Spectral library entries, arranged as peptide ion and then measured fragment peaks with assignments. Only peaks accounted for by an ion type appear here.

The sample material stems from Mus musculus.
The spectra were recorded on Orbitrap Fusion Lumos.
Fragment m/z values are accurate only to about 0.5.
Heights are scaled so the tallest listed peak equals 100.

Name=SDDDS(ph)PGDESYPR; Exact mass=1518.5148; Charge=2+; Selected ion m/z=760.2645
1. 136.03  100.0 [Y immonium]
2. 175.13  45.1 [y1 or a2]
3. 185.17  11.3 [b2-H2O]
4. 203.10  31.6 [b2]
5. 272.14  65.2 [y2]
6. 300.06  16.4 [b3-H2O]
7. 318.17  10.7 [b3]
8. 415.05  12.0 [b4-H2O]
9. 433.11  11.2 [b4]
10. 435.28  15.9 [y3]
11. 522.28  27.3 [y4]
12. 523.14  12.2 [y4 iso1]
13. 633.31  15.0 [y5-H2O]
14. 651.34  36.9 [y5]
15. 766.38  21.1 [y6]
16. 823.40  28.5 [y7]
17. 920.45  53.5 [y8]
18. 921.46  13.1 [y8 iso1]
19. 989.51  12.1 [y9-H3PO4]
Conf.: 99%